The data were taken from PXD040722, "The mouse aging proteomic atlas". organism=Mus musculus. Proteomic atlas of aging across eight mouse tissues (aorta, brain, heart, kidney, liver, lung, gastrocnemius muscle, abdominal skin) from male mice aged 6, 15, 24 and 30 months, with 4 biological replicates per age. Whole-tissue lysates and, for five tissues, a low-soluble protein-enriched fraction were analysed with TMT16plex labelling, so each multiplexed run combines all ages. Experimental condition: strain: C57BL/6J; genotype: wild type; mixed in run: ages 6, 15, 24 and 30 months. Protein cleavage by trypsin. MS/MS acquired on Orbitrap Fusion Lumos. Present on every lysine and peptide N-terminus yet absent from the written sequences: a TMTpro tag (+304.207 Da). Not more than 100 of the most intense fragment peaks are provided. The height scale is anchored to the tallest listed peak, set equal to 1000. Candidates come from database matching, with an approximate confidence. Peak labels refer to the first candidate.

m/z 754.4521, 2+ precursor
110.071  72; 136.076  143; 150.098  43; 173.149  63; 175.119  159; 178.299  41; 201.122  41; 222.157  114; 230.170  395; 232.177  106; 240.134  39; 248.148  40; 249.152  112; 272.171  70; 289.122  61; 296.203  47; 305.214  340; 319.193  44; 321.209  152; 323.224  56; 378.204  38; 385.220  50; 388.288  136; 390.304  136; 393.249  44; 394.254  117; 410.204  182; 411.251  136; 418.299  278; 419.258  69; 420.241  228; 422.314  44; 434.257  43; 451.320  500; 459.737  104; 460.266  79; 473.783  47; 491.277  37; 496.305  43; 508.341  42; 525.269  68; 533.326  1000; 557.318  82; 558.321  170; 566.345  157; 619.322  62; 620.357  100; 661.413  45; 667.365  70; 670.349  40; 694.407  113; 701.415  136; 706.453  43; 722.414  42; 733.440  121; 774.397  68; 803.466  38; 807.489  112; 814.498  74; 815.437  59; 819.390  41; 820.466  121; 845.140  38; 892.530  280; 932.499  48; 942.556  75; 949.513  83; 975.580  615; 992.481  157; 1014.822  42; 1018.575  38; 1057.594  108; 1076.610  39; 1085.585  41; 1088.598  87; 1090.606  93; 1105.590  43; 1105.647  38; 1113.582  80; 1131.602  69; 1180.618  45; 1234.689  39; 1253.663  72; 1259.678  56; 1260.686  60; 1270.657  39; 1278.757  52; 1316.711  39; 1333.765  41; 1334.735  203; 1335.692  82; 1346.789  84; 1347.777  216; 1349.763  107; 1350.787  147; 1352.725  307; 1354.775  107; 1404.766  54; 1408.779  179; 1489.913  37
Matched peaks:
- y(1) +K, 451.320
- y(2) +D, 566.345
- y(3) +Q, 694.407
- y(4) +L, 807.489
- y(6) +PA, 975.580
- y(7) +D, 1090.606
- b(1) +L, 418.299
- b(2) +D, 533.326
- b(4) +PA, 701.415
- b(5) +L, 814.498
- b(6) +Q, 942.556
- b(7) +D, 1057.594
- a(1), 390.304
- PALQD internal, 525.269
- whole tag, 305.214
Putative IDs:
1) LDPALQDK 99%
Elemental formula: C55[13C]14H116N12[15N]4O20 | Calculated monoisotopic mass: 1506.8903 Da | Error: -0.4 ppm | Explained intensity: 34% | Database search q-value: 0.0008 | Protein: Golgi apparatus protein 1 (Glg1, Q61543) | Position in protein: 627-634 | Taxon: Mus musculus | Neutral mass: 1506.890 Da | Stretches of unproven order: P3-A4